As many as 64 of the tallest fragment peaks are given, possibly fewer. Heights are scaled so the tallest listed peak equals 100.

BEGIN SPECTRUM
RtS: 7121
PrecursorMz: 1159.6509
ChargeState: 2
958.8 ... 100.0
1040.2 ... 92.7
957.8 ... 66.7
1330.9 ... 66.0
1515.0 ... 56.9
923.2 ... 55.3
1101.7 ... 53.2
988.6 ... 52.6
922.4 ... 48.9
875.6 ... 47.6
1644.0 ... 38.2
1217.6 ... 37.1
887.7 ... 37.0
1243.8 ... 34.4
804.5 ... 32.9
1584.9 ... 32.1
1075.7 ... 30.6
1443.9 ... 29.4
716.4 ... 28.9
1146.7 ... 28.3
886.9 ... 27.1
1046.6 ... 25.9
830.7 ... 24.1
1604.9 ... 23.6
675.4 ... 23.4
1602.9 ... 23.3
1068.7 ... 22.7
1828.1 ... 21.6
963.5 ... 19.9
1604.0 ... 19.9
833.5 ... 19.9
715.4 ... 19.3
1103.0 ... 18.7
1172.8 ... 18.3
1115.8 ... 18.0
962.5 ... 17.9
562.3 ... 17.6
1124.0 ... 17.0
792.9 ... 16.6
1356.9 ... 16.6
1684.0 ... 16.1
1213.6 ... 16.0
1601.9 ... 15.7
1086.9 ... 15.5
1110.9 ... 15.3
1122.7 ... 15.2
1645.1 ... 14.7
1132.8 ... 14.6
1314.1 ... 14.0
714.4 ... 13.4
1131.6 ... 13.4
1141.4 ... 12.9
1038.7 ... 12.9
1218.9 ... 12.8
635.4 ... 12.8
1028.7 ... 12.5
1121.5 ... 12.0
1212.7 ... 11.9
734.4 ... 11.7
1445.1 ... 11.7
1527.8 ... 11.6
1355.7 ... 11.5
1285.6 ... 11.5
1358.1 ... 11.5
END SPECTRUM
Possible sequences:
  [TMTpro]-GEAIEAILAALEVVSEPFR | 99%
PTMs: a TMTpro tag on the N-terminus; Monoisotopic mass: 2317.2854 Da; Error: +0.8 ppm; Intensity explained: 46%; Cleavages seen: 13 of 18; Source protein: 26S proteasome non-ATPase regulatory subunit 2 (PSMD2, Q13200); Observed mass: 2317.287 Da; Stretches of unproven order: G1-E2, S15-R19
Peak annotations: b_3 (562.3); y_5 (635.4); b_4 (675.4); y_6-H2O (716.4); y_6 (734.4); b_5 (804.5); y_7 (833.5); b_6 (875.6); y_8 (962.5); b_7 (988.6); y_9 (1075.7); b_8 (1101.7); y_10 (1146.7); b_9 (1172.8); y_11 (1217.6); b_10 (1243.8); y_12 (1330.9); b_11 (1356.9); b_11 isotope (1358.1); y_13 (1443.9); y_13 isotope (1445.1); y_14 (1515.0); b_13 (1584.9); y_15 (1644.0); y_15 isotope (1645.1); b_14 (1684.0); y_17 (1828.1)

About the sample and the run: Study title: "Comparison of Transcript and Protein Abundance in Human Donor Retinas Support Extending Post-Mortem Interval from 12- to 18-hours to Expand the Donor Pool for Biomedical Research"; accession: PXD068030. The sample derives from Homo sapiens. Sample details: material: retina (macular punch inferior to fovea); mixed in multiplex: post-mortem interval 12 h and 18 h, 7 donors; fraction: high pH fraction 50% acetonitrile. The protease used was trypsin. MS2 spectra: CID, acquired on Orbitrap Eclipse. Fragments were measured at unit resolution, so match them within 0.5 m/z.